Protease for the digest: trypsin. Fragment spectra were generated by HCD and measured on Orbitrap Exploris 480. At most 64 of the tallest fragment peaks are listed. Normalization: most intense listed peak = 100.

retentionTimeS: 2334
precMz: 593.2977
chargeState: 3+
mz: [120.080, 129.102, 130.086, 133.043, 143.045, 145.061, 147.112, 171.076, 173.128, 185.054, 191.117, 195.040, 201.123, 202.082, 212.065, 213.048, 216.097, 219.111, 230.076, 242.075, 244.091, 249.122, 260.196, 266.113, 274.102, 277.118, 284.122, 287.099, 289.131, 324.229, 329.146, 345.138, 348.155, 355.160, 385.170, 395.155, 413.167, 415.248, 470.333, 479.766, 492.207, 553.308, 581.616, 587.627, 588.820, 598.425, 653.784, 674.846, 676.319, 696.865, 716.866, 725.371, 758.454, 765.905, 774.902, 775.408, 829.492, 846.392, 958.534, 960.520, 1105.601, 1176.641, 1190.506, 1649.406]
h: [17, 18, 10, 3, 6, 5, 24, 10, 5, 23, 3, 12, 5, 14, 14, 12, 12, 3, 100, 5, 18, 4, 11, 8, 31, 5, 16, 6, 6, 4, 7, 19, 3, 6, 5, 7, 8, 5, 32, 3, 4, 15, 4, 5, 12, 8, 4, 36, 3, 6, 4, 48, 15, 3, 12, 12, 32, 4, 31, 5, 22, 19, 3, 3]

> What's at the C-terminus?
Residue: lysine (K).

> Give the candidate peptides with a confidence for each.
DNVTD[Carbamidomethyl]AFEAC[Carbamidomethyl]KPLLK (90%)

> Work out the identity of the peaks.
immonium F at 120.080 | y1-H2O at 129.102 | y1-NH3 at 130.086 | immonium C(cam) at 133.043 | y1 at 147.112 | int VT-CO at 173.128 | int AF-CO at 191.117 | int VT at 201.123 | a2 at 202.082 | b2-H2O at 212.065 | b2-NH3 at 213.048 | int D[Carbamidomethyl]A-CO at 216.097 | int AF at 219.111 | b2 at 230.076 | int D[Carbamidomethyl]A at 244.091 | int FE-CO at 249.122 | y2 at 260.196 | int TD[Carbamidomethyl] at 274.102 | int FE at 277.118 | int C[Carbamidomethyl]K at 289.131 | int PLL at 324.229 | b3 at 329.146 | int TD[Carbamidomethyl]A at 345.138 | int AFE at 348.155 | b4-NH3 at 413.167 | y7 2+ at 415.248 | y4 at 470.333 | y8 2+ at 479.766 | int TD[Carbamidomethyl]AF at 492.207 | y9 2+ at 553.308 | precursor-NH3 3+ at 587.627 | y10 2+ at 588.820 | y5 at 598.425 | y11 2+ at 674.846 | y12-NH3 2+ at 716.866 | y12 2+ at 725.371 | y6 at 758.454 | y13-H2O 2+ at 765.905 | y13 2+ at 774.902 | y13 2+ isotope at 775.408 | y7 at 829.492 | y8 at 958.534 | y9 at 1105.601 | y10 at 1176.641

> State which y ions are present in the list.
y1, y2, y4, y5, y6, y7, y8, y9, y10, y11, y12 and y13.